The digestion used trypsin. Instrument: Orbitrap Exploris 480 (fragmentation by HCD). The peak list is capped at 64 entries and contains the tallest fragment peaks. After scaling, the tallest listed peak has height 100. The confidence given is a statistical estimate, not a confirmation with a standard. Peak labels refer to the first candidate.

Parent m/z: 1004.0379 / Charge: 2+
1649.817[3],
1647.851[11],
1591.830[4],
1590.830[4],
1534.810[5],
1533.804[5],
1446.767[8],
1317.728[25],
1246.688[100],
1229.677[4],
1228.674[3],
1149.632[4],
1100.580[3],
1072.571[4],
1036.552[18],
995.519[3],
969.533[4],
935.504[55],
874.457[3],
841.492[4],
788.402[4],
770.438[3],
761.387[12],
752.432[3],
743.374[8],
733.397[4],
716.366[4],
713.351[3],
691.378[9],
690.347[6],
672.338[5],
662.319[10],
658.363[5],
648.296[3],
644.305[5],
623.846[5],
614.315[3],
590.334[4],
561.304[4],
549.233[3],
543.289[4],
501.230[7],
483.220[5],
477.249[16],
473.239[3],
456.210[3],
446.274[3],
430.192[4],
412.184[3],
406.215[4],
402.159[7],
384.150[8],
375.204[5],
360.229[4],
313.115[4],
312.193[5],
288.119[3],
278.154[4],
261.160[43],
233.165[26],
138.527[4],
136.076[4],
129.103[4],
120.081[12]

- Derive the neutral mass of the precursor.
  Result 2006.061 Da; calc: (m/z − 1.00728) × 2.

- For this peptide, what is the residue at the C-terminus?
  Residue: lysine (K).

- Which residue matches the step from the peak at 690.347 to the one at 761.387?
  The spacing of 71.040 matches alanine (A), whose residue mass is 71.037.

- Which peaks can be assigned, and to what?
  120.081 is Imm-F; 129.103 is y1-H2O; 233.165 is a2; 261.160 is b2; 278.154 is y2; 288.119 is SEA internal; 312.193 is PLT internal; 360.229 is b3; 406.215 is y3; 477.249 is y4; 543.289 is b6-H2O; 561.304 is b6; 590.334 is y5; 623.846 is y11 2+; 672.338 is b7-H2O; 690.347 is b7; 691.378 is y6; 743.374 is b8-H2O; 761.387 is b8; 935.504 is y8; 995.519 is prec-NH3 2+; 1036.552 is y9; 1072.571 is b11; 1149.632 is y10; 1228.674 is y11-H2O; 1229.677 is y11-H2O isotope; 1246.688 is y11; 1317.728 is y12; 1446.767 is y13; 1533.804 is y14; 1534.810 is y14 isotope; 1590.830 is y15; 1591.830 is y15 isotope; 1647.851 is y16

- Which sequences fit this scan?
    FLVGGSEAPLTPFTIAQMK [almost certain, 99%]

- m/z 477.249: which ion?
  m/z 477.249 represents y4, namely the last 4 residues (AQMK), charge 1+.

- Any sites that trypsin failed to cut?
  No site was missed.

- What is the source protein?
  Beta-ketoacyl-acyl-carrier-protein synthase I (Celly_1035, F0REQ9, Cellulophaga lytica), residues 177 to 195.

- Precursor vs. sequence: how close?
  The deviation from the calculated m/z of 1004.0346 is +3.3 ppm.